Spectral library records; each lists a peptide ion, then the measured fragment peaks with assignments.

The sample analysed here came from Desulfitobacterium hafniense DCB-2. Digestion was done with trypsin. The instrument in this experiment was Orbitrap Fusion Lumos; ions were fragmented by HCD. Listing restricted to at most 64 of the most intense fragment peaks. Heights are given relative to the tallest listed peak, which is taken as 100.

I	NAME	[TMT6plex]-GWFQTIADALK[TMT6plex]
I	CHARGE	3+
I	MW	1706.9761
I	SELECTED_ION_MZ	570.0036
"mz","Rel. Int. %","assignment"
"101.071","6.2","imm(Q)"
"120.081","13.1","imm(F)"
"141.067","2.7",""
"157.050","7.5",""
"157.134","5.2","int(IA-CO)"
"159.077","6.1","int(AD-CO)"
"167.082","5.7",""
"178.250","12.2",""
"178.257","4.6",""
"185.129","3.4","int(IA)"
"187.072","8.3","int(AD)"
"187.145","14.9","int(TI-CO)"
"194.093","3.7",""
"195.077","6.4",""
"212.104","10.2",""
"213.088","2.9",""
"215.140","3.9","int(TI)"
"230.171","32.1","cleaved tag"
"232.113","8.5",""
"244.113","2.7",""
"258.110","6.7","int(ADA)"
"276.135","3.9","int(FQ)"
"287.193","11.0","b1"
"288.164","5.6",""
"296.677","44.5",""
"300.157","4.6","int(IAD)"
"304.220","2.7",""
"310.675","2.9",""
"325.189","2.9",""
"359.173","3.1",""
"361.242","7.3",""
"374.705","5.1",""
"376.278","100.0","y1"
"402.226","4.0",""
"416.223","25.5",""
"425.229","5.1",""
"425.731","5.9",""
"445.279","12.2","a2"
"450.255","6.5",""
"457.300","3.9",""
"458.768","6.8",""
"471.316","7.1",""
"473.273","44.8","b2"
"489.362","65.9","y2"
"491.284","3.6",""
"542.390","7.1","y3-H2O"
"560.400","49.0","y3"
"592.348","18.3","a3"
"620.343","74.8","b3"
"637.369","14.1",""
"675.427","48.2","y4"
"720.406","10.5","a4"
"728.454","5.0","y5-H2O"
"746.465","61.7","y5"
"748.401","64.6","b4"
"804.429","2.8",""
"805.423","12.0",""
"821.455","15.6","a5"
"831.439","54.9","b5-H2O"
"849.450","59.2","b5"
"859.549","6.8","y6"
"935.542","2.7",""
"962.533","3.5","b6"
"1148.597","6.7","b8"
Reliability: 99%

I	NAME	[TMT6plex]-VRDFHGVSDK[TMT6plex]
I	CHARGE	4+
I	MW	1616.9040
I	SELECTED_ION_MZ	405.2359
"mz","Rel. Int. %","assignment"
"110.072","32.3","imm(H)"
"120.082","2.5","imm(F)"
"157.062","3.3",""
"157.127","2.2",""
"175.073","1.9",""
"176.161","1.4",""
"188.161","1.5",""
"230.172","22.5","cleaved tag"
"243.176","2.8","b2++"
"251.689","1.3",""
"252.181","2.6",""
"257.142","2.1","int(FH-CO)"
"264.697","11.3",""
"266.491","1.6",""
"280.842","1.9",""
"285.137","2.2","int(FH)"
"285.839","3.0",""
"286.174","100.0",""
"295.505","17.7","b5+++"
"300.690","55.8","b3++"
"301.246","1.5","a1"
"305.181","2.7",""
"314.513","2.3","b6+++"
"329.241","2.8","b1"
"338.204","7.4",""
"346.268","1.5",""
"360.227","9.9",""
"374.225","19.1","b4++"
"376.279","46.1","y1"
"382.738","2.1",""
"407.746","1.6",""
"411.238","1.4",""
"420.244","6.7",""
"428.757","38.9",""
"433.749","2.1","b5-H2O++"
"434.242","2.7","b5-NH3++"
"434.757","3.5",""
"440.757","1.6",""
"442.755","22.4","b5++"
"443.322","1.5",""
"448.755","2.6",""
"449.271","3.6",""
"457.268","12.0",""
"462.260","1.9","b6-H2O++"
"462.753","3.8","b6-NH3++"
"468.317","1.5","b2-NH3"
"471.265","35.3","b6++"
"473.298","1.5","y2-H2O"
"485.344","1.6","b2"
"491.307","22.9","y2"
"506.803","3.4",""
"528.387","1.4",""
"560.329","3.8","y3-H2O"
"577.337","1.4",""
"578.340","44.1","y3"
"583.345","15.4","b3-NH3"
"600.372","5.3","b3"
"698.378","1.7",""
"699.379","1.9",""
"702.420","1.9",""
"719.446","3.1","a4"
"730.415","12.2","b4-NH3"
"747.441","4.7","b4"
"783.396","1.8",""
Reliability: 99%

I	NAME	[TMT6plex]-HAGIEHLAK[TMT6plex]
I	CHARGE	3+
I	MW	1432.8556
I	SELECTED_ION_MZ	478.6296
"mz","Rel. Int. %","assignment"
"102.056","2.6","imm(E)"
"110.072","66.8","imm(H)"
"110.075","1.6",""
"110.076","1.3",""
"143.119","1.5",""
"156.078","1.8",""
"173.151","1.7",""
"175.120","1.7",""
"175.157","1.4",""
"176.161","2.6",""
"178.135","1.3",""
"180.078","1.3",""
"188.161","1.6",""
"197.057","1.3",""
"209.105","1.8",""
"219.638","2.5","b2++"
"221.105","10.8",""
"223.157","8.5","int(HL-CO)"
"230.172","25.1","cleaved tag"
"239.115","2.4","int(EH-CO)"
"248.149","8.1","b3++"
"249.100","8.3","int(EH-H2O)"
"251.152","6.7","int(HL)"
"267.111","9.0","int(EH)"
"289.189","1.8",""
"290.694","12.6",""
"304.179","1.3",""
"304.692","3.2","b4++"
"339.237","4.6","a1"
"349.234","6.3","y4++"
"355.216","1.9",""
"362.185","1.2","int(IEH-H2O)"
"367.232","18.9","b1"
"369.214","8.7","b5++"
"376.279","27.6","y1"
"380.196","2.1","int(IEH)"
"410.275","2.0","a2"
"414.741","2.5",""
"423.746","10.6",""
"428.738","1.6","b6-H2O++"
"437.744","17.5","b6++"
"438.270","13.7","b2"
"446.314","1.7",""
"447.316","100.0","y2"
"467.297","1.3","a3"
"494.287","2.0","b7++"
"495.292","51.2","b3"
"508.255","2.1",""
"548.278","2.1",""
"560.401","56.2","y3"
"570.386","1.3",""
"580.382","20.9","a4"
"608.377","36.5","b4"
"638.879","1.8",""
"693.430","1.9",""
"697.461","9.1","y4"
"709.425","15.3","a5"
"736.418","1.2",""
"737.420","78.5","b5"
"808.494","1.6","y5-H2O"
"826.505","3.1","y5"
"846.485","2.6","a6"
"874.480","4.2","b6"
"1067.649","1.6","y8"
Reliability: 99%